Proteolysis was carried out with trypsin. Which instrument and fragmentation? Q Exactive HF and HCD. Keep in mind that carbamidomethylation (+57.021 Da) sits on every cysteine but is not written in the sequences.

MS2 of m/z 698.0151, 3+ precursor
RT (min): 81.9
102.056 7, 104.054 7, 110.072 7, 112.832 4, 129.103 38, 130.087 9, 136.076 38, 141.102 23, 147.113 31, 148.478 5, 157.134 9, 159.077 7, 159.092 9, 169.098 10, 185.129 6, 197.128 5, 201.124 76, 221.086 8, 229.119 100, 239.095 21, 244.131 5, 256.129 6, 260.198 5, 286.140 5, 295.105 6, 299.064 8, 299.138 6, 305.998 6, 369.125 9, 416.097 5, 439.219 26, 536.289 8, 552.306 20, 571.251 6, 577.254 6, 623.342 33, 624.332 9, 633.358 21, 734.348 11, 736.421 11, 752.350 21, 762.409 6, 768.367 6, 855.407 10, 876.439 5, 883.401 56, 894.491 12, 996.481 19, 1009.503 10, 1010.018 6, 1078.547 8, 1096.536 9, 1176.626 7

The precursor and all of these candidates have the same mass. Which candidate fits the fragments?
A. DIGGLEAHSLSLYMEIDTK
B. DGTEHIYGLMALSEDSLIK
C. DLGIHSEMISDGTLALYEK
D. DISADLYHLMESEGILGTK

Answer: C
Matched b and y ions stand at 3 for A, 2 for B, 14 for C and 2 for D.

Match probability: 99%
Explained peaks:
mz,ion
102.056,Imm-E
104.054,Imm-M
110.072,Imm-H
129.103,y1-H2O
130.087,y1-NH3
136.076,Imm-Y
147.113,y1
157.134,internal-LA-CO
159.077,internal-GT
185.129,internal-LA
201.124,a2
229.119,b2
286.140,b3
439.219,y3
536.289,b5
552.306,y4
623.342,y5
734.348,b7-H2O
736.421,y6
752.350,b7
855.407,a8
883.401,b8
894.491,y8
996.481,b9
1009.503,y9
1078.547,y10-H2O
1096.536,y10